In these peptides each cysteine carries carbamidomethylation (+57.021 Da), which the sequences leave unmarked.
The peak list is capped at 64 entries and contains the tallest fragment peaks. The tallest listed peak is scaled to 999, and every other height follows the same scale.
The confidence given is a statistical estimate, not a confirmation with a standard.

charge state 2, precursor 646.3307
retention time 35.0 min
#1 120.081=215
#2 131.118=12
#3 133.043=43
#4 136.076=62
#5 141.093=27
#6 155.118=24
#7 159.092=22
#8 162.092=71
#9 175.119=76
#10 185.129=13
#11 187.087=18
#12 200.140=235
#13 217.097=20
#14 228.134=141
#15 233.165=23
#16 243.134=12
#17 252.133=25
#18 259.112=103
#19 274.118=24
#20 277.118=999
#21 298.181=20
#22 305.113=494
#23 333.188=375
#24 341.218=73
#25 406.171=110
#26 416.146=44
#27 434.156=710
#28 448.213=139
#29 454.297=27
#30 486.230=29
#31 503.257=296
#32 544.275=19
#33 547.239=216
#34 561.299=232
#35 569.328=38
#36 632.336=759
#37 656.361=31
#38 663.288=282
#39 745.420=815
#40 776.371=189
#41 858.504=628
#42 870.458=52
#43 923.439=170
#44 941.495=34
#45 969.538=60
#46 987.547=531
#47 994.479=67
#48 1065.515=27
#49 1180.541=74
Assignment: none found

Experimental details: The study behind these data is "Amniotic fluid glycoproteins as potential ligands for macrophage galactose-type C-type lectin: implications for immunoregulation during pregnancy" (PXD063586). Biological source: Homo sapiens. The study tests whether human amniotic fluid glycoproteins bind the macrophage galactose-type C-type lectin (MGL, CLEC10A), a possible immunoregulatory route during pregnancy. Amniotic fluid proteins were isolated by MGL pull-down and by the GalNAc-binding lectins WFL and VVL, and identified by LC-MS/MS. MGL-isolated proteins were also separated by gel into fractions. The protein sample was treated with trypsin for digestion. Instrument for these spectra: Orbitrap Exploris 480.